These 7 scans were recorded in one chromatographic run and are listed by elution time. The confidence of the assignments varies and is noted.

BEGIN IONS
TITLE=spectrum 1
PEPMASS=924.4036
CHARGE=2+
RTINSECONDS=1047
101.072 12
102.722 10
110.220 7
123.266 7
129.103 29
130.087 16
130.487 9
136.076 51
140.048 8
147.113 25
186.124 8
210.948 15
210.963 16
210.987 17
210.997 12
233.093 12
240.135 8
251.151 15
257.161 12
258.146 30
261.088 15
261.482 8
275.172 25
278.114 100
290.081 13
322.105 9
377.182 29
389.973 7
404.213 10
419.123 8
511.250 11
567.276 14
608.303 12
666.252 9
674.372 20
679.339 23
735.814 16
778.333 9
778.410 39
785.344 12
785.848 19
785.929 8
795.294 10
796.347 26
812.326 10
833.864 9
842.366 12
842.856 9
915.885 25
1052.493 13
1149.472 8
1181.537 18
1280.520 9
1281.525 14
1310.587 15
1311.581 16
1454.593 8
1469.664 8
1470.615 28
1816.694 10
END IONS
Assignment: YNVC[Carbamidomethyl]EEQKNDYEQK at M+1 (confidence 99%)
Modifications: carbamidomethylation on C4 | Stretches of unproven order: Q7-K8, N9-D10
Ion assignments: 147.113 y1 | 275.172 y2 | 404.213 y3 | 567.276 y4 | 796.347 y6 | 1052.493 y8 | 1181.537 y9 | 1310.587 y10 | 1470.615 y11 | 735.814 y11^2+ | 785.344 y12^2+ | 842.366 y13^2+ | 278.114 b2 | 377.182 b3 | 666.252 b5 | 795.294 b6 | 1280.520 b10 | 129.103 y1-H2O | 130.087 y1-NH3 | 257.161 y2-H2O | 258.146 y2-NH3 | 778.333 y6-H2O | 833.864 y13-NH3^2+ | 261.088 b2-NH3 | 290.081 internal C[Carbamidomethyl]E | 419.123 internal C[Carbamidomethyl]EE | 101.072 imm. Q | 136.076 imm. Y | 785.848 y12^2+ isotope | 1281.525 b10 isotope | 1311.581 y10 isotope

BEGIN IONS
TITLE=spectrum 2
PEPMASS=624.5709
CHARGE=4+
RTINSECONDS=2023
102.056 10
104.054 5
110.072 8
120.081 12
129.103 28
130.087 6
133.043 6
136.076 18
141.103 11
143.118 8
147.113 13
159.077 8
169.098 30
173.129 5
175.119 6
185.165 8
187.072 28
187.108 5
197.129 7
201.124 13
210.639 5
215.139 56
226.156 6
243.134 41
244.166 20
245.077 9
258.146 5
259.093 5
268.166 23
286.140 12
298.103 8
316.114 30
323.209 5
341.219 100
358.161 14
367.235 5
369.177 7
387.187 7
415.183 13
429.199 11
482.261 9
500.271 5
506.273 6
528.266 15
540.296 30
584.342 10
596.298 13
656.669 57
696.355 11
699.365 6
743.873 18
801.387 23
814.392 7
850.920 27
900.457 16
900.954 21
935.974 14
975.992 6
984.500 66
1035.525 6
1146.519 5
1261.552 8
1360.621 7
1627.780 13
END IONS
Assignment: IEDAVPAVVDGESKKEEN[Deamidated]GSVPPK (confidence 98%)
Modifications: deamidation on N18 | Precursor error: +4.2 ppm | Stretches of unproven order: G11-E17, G19-V21
Ion assignments: 147.113 y1 | 244.166 y2 | 341.219 y3 | 584.342 y6 | 699.365 y7 | 743.873 y14^2+ | 801.387 y15^2+ | 850.920 y16^2+ | 900.457 y17^2+ | 935.974 y18^2+ | 984.500 y19^2+ | 656.669 y19^3+ | 596.298 y23^4+ | 243.134 b2 | 358.161 b3 | 429.199 b4 | 528.266 b5 | 696.355 b7 | 129.103 y1-H2O | 130.087 y1-NH3 | 226.156 y2-H2O | 323.209 y3-H2O | 975.992 y19-NH3^2+ | 215.139 a2 | 500.271 a5 | 141.103 internal PA-CO | 159.077 internal DA-CO | 169.098 internal PA | 187.072 internal DA | 187.108 internal SV | 197.129 internal VP | 245.077 internal ED | 258.146 internal KE | 259.093 internal EE | 268.166 internal AVP | 286.140 internal DAV | 298.103 internal EDA-H2O | 316.114 internal EDA | 367.235 internal VPAV | 369.177 internal KEE-H2O | 387.187 internal KEE | 415.183 internal EDAV | 482.261 internal PAVVD | 102.056 imm. E | 900.954 y17^2+ isotope

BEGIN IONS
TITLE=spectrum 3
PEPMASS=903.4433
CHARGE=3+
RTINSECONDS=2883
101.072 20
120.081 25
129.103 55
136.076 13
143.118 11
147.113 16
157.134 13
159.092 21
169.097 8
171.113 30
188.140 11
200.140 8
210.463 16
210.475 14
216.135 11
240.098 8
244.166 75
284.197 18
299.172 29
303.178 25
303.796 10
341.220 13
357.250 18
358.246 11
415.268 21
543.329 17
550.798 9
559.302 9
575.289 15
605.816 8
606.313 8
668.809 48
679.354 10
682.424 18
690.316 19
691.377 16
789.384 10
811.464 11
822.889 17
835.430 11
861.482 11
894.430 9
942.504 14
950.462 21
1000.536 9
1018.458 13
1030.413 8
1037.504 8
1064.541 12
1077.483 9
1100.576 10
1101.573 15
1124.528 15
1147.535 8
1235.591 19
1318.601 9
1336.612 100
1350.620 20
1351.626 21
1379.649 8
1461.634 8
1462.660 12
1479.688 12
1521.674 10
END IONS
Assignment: KASKPAVEMGTQQDGDIDYEWLPK at M+2 (confidence 45%); alternatively KASKPAVEMGTQQ[Deamidated]DGDIDYEWLPK at M+1 (confidence 40%); alternatively KASKPAVEMGTQ[Deamidated]QDGDIDYEWLPK at M+1 (confidence 10%)
Deamidation and a 13C precursor both add about 1 Da.
Ion assignments, assuming the first: 147.113 y1 | 244.166 y2 | 357.250 y3 | 543.329 y4 | 835.430 y6 | 950.462 y7 | 1235.591 y10 | 1350.620 y11 | 200.140 b2 | 415.268 b4 | 682.424 b7 | 811.464 b8 | 942.504 b9 | 1100.576 b11 | 550.798 b11^2+ | 129.103 y1-H2O | 1461.634 y12-NH3 | 605.816 b12-H2O^2+ | 606.313 b12-NH3^2+ | 101.072 imm. Q | 136.076 imm. Y | 159.092 imm. W | 1101.573 b11 isotope | 1351.626 y11 isotope

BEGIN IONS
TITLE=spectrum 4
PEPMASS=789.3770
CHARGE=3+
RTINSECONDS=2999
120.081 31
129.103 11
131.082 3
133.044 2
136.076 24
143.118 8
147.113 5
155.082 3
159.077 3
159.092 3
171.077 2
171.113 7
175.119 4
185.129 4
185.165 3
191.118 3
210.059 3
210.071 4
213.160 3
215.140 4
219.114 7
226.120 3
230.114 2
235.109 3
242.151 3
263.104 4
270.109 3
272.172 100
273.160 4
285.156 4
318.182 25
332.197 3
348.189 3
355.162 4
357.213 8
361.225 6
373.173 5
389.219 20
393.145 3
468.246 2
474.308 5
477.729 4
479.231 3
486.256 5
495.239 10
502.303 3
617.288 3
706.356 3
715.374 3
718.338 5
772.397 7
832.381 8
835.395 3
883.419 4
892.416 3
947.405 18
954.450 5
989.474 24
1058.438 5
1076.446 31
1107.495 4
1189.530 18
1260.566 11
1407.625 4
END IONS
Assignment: ASEDGPVQVAYSTAPGEGGIMSNK at M+1 (confidence 90%)
Modifications: none | Stretches of unproven order: A1-S2, E3-V9, Y11-A14, G18-I20
Ion assignments: 147.113 y1 | 131.082 y2^2+ | 348.189 y3 | 479.231 y4 | 706.356 y7 | 835.395 y8 | 892.416 y9 | 989.474 y10 | 495.239 y10^2+ | 159.077 b2 | 883.419 b9 | 954.450 b10 | 129.103 y1-H2O | 270.109 b3-H2O | 136.076 imm. Y

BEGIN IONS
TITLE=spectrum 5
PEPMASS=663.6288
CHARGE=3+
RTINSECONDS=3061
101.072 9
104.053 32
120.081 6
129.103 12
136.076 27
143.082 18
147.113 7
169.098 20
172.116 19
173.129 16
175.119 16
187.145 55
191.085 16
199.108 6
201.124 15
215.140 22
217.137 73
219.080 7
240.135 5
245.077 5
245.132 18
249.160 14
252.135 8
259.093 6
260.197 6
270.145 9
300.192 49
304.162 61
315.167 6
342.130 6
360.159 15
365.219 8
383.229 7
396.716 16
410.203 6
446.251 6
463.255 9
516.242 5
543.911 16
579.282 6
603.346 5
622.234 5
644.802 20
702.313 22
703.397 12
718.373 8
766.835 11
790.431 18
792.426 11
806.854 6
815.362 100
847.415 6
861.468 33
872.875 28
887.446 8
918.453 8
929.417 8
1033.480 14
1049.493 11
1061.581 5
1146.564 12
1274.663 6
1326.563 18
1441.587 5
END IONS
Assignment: no reliable match

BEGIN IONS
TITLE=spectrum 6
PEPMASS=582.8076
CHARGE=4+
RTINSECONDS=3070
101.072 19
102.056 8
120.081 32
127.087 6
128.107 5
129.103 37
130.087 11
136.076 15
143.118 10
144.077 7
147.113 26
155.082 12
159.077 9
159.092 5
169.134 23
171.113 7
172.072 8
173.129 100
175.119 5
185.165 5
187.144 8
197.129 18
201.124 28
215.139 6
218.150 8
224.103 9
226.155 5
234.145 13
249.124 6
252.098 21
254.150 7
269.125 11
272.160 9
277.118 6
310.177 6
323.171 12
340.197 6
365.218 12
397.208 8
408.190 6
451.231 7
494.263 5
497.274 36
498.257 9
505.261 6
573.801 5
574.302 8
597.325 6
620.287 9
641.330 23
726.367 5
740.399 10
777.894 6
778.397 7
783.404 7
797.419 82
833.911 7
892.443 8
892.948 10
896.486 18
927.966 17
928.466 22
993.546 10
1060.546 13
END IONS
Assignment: TVTGIATQGDKDLDKWVTSYK at M+2 (confidence 99%)
Modifications: none | Stretches of unproven order: T1-V2, T3-I5, T7-Q8, G9-K15
Ion assignments: 147.113 y1 | 310.177 y2 | 397.208 y3 | 498.257 y4 | 597.325 y5 | 783.404 y6 | 777.894 y13^2+ | 892.443 y15^2+ | 927.966 y16^2+ | 201.124 b2 | 129.103 y1-H2O | 130.087 y1-NH3 | 173.129 a2 | 254.150 internal TGI-H2O | 272.160 internal TGI | 101.072 imm. Q | 136.076 imm. Y | 159.092 imm. W | 778.397 y13^2+ isotope | 892.948 y15^2+ isotope | 928.466 y16^2+ isotope

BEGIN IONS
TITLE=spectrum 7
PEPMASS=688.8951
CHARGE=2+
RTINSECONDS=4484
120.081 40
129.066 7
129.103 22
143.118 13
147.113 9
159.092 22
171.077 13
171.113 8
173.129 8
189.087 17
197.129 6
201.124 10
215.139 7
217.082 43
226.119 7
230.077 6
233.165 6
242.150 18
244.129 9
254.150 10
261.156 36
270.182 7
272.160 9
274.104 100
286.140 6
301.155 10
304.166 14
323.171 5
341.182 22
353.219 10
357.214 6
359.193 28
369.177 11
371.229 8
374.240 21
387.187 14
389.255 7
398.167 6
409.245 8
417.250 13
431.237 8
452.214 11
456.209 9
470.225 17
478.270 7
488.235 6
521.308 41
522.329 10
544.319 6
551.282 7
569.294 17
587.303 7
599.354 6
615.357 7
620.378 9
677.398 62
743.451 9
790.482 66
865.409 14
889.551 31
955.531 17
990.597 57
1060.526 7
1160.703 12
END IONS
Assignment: none found

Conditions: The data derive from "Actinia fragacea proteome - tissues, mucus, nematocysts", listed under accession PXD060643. Species: Actinia fragacea. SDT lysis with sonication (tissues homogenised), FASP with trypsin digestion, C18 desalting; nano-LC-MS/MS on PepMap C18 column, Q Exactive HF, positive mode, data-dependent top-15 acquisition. Sample details: extract: SDT buffer protein extract, trypsin digest. The digestion used trypsin. Measured on Q Exactive HF (HCD).